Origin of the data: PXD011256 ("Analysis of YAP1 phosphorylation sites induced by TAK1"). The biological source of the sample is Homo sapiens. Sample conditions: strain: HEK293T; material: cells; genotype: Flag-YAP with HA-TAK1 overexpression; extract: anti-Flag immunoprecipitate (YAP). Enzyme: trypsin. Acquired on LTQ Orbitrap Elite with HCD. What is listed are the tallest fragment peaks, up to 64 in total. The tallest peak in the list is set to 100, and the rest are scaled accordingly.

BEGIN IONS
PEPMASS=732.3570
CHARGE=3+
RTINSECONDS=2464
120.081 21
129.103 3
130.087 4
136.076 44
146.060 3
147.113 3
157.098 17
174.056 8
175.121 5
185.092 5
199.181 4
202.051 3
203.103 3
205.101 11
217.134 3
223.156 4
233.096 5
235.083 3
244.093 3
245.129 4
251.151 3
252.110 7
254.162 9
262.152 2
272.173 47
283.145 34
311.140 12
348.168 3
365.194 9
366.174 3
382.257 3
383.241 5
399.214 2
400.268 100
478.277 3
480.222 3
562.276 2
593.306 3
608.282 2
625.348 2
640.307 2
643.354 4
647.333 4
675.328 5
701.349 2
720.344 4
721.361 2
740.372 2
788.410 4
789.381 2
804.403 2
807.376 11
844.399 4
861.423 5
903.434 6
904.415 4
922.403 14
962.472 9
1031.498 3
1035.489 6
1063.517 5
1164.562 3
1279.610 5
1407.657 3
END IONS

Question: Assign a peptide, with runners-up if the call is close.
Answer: YFLNHIDQTTTW[Dioxidation]QDPRK (0.90)

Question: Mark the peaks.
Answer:
| m/z | ion |
|---|---|
| 120.081 | imm. F |
| 129.103 | y(1)-18 |
| 130.087 | y(1)-17 |
| 136.076 | imm. Y |
| 147.113 | y(1) |
| 185.092 | internal TT-18 |
| 203.103 | internal TT |
| 223.156 | internal HI-28 |
| 244.093 | internal DQ |
| 251.151 | internal HI |
| 252.110 | internal NH |
| 254.162 | internal PR |
| 283.145 | a(2) |
| 311.140 | b(2) |
| 365.194 | internal LNH |
| 382.257 | y(3)-18 |
| 383.241 | y(3)-17 |
| 400.268 | y(3) |
| 478.277 | internal LNHI |
| 480.222 | internal NHID |
| 625.348 | y(5)-18 |
| 643.354 | y(5) |
| 647.333 | a(5) |
| 675.328 | b(5) |
| 788.410 | b(6) |
| 844.399 | y(6)-17 |
| 861.423 | y(6) |
| 903.434 | b(7) |
| 962.472 | y(7) |
| 1031.498 | b(8) |
| 1063.517 | y(8) |
| 1164.562 | y(9) |
| 1407.657 | y(11) |

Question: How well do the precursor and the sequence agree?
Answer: The error is +2.2 ppm, given a calculated m/z of 732.3554.

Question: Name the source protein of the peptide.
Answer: Transcriptional coactivator YAP1 (YAP1, P46937), residues 188 to 204.

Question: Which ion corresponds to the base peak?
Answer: Ion: y(3). m/z: 400.268. Corresponds to the last 3 residues (PRK), charge 1+.